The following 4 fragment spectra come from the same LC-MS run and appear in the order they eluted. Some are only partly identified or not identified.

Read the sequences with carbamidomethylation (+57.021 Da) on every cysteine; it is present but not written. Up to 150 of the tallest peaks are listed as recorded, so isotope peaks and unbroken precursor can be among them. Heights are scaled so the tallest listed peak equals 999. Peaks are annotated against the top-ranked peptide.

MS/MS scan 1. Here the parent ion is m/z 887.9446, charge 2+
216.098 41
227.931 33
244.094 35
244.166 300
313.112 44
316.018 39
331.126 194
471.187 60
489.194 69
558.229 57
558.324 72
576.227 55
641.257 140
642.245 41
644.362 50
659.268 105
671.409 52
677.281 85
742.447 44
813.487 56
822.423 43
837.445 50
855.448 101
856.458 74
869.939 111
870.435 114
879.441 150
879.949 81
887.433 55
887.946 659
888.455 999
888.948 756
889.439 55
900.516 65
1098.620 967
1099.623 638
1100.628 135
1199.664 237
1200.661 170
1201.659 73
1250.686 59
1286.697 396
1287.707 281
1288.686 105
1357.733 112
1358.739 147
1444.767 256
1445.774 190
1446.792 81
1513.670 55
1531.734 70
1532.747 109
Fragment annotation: y_2 +PK = 244.166; y_6 = 558.324; y_7 +L = 671.409; y_8 +A = 742.447; y_9 +A = 813.487; y_10 +S = 900.516; y_12 +PT = 1098.620; y_13 +T = 1199.664; y_14 +S = 1286.697; y_15 +A = 1357.733; y_16 +S = 1444.767; b_3 +SN(deam)Q = 331.126; b_5 +SA = 489.194; b_6 +S = 576.227; b_7 +T = 677.281; b_17 = 1531.734; b_3-H2O = 313.112; b_5-H2O = 471.187; b_7-H2O = 659.268; prec-NH3²⁺ = 879.441; prec²⁺ = 887.946; int(QS) = 216.098; int(N(deam)Q) = 244.094; prec-NH3²⁺ M+1 = 879.949; prec²⁺ M+1 = 888.455; y_12 M+1 = 1099.623; y_12 M+2 = 1100.628; y_13 M+1 = 1200.661; y_13 M+2 = 1201.659; y_14 M+1 = 1287.707; y_15 M+1 = 1358.739; y_16 M+1 = 1445.774; b_17 M+1 = 1532.747
Suggested sequence: SN(deam)QSASTPTSAALGSAVPK
Estimated confidence: 0.70
Alternatives: SNQ(deam)SASTPTSAALGSAVPK (prob. 0.25)
The fragments leave the site open.
Precursor neutral mass: 1773.875 Da

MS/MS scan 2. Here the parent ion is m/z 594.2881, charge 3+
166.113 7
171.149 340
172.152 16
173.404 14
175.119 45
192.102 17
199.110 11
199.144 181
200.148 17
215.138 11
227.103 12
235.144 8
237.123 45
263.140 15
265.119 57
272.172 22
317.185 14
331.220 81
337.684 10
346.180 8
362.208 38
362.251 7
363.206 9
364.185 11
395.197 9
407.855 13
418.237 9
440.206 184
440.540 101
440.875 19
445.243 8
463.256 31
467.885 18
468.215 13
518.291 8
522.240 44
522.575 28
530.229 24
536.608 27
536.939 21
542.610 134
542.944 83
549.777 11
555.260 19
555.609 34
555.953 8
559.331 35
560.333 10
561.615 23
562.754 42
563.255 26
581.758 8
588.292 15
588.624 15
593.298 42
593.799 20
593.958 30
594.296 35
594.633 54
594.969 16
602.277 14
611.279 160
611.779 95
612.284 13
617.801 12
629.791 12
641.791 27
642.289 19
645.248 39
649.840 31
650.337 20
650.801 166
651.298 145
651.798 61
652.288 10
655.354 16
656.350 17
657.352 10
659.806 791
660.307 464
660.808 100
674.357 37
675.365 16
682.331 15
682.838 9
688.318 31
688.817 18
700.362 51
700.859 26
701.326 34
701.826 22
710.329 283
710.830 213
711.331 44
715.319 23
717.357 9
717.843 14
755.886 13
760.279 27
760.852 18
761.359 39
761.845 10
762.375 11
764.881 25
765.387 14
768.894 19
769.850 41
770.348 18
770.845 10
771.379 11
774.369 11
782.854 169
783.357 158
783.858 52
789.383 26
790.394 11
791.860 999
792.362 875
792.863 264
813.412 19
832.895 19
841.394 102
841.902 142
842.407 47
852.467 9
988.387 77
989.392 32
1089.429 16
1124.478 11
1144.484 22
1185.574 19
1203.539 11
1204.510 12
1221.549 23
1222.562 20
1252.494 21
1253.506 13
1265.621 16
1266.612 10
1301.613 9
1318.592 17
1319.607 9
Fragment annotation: y_1 +R = 175.119; y_2 +R = 331.220; y_2²⁺ = 166.113; y_4 +LD = 559.331; y_5 +D = 674.357; y_5²⁺ = 337.684; y_6 +D = 789.383; y_6²⁺ = 395.197; y_9²⁺ +GYD = 562.754; y_10 +P = 1221.549; y_10²⁺ = 611.279; y_11 +P = 1318.592; y_11²⁺ = 659.806; y_12²⁺ +T = 710.329; y_13²⁺ +Y = 791.860; y_14²⁺ +V = 841.394; b_2 +VV = 199.144; b_3 +Y = 362.208; b_4 +T = 463.256; y_5-H2O = 656.350; y_6-H2O = 771.379; y_10-H2O = 1203.539; y_10-H2O²⁺ = 602.277; y_11-H2O²⁺ = 650.801; y_12-H2O²⁺ = 701.326; y_13-H2O²⁺ = 782.854; b_4-H2O = 445.243; b_11-H2O = 1204.510; a_2 = 171.149; int(VY-CO) = 235.144; int(YT-CO) = 237.123; int(VY) = 263.140; int(YT) = 265.119; int(VYT) = 364.185; int(PPGYD) = 530.229; int(PPGYDD) = 645.248; a_2 M+1 = 172.152; b_2 M+1 = 200.148; y_4 M+1 = 560.333; y_9²⁺ M+1 = 563.255; y_10²⁺ M+1 = 611.779; y_10²⁺ M+2 = 612.284; y_11-H2O²⁺ M+1 = 651.298; y_11-H2O²⁺ M+2 = 651.798; y_5-H2O M+1 = 657.352; y_11²⁺ M+1 = 660.307; y_11²⁺ M+2 = 660.808; y_5 M+1 = 675.365; y_12-H2O²⁺ M+1 = 701.826; y_12²⁺ M+1 = 710.830; y_12²⁺ M+2 = 711.331; y_13-H2O²⁺ M+1 = 783.357; y_13-H2O²⁺ M+2 = 783.858; y_13²⁺ M+1 = 792.362; y_13²⁺ M+2 = 792.863; y_14²⁺ M+1 = 841.902; y_14²⁺ M+2 = 842.407; y_10 M+1 = 1222.562
Suggested sequence: VVYTPPGYDDDLDRR
Estimated confidence: 0.99
Precursor neutral mass: 1779.842 Da
Peptide ends: one end was not made by the enzyme

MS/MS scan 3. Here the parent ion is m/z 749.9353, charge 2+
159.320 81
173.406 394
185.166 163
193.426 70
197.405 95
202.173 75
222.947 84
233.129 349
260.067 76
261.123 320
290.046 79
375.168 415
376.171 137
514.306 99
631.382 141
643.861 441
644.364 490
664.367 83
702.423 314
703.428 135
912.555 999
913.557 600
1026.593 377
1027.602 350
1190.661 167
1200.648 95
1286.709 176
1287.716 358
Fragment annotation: y_7 = 631.382; y_8 +A = 702.423; y_10 +PI = 912.555; y_11 +N = 1026.593; y_13 +PY = 1286.709; y_13²⁺ = 643.861; a_2 = 185.166; int(PY-CO) = 233.129; int(PY) = 261.123; int(PYN) = 375.168; int(PYN) M+1 = 376.171; y_13²⁺ M+1 = 644.364; y_8 M+1 = 703.428; y_10 M+1 = 913.557; y_11 M+1 = 1027.602
Suggested sequence: VIPYNPIAGGLLSGK
Estimated confidence: 0.90
Precursor neutral mass: 1497.856 Da
Peptide ends: one end was not made by the enzyme

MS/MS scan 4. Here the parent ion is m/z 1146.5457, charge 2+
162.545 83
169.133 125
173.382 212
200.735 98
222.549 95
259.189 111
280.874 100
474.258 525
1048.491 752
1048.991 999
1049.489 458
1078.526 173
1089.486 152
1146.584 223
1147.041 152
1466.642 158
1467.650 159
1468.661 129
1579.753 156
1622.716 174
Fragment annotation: y_4 = 474.258; y_10 = 1078.526; y_13 +DCL = 1466.642; y_14 +I = 1579.753; y_19²⁺ = 1048.491; y_20-NH3²⁺ = 1089.486; a_2 = 169.133; y_19²⁺ M+1 = 1048.991; y_19²⁺ M+2 = 1049.489; y_13 M+1 = 1467.650; y_13 M+2 = 1468.661
Suggested sequence: PVPGTNFIDCLAAFEADPETK
Estimated confidence: 0.90
Precursor neutral mass: 2291.077 Da
Peptide ends: one end was not made by the enzyme

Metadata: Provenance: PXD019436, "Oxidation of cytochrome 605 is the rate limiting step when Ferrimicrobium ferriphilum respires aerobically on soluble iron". Derived from Ferrimicrobium acidiphilum DSM 19497. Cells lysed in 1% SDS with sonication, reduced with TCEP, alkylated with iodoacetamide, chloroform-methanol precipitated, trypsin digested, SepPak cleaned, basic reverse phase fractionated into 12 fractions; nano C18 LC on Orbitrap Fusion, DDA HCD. Sample details: strain: DSM 19497; material: cells. Proteolysis: trypsin. MS instrument: Orbitrap Fusion | fragmentation: HCD.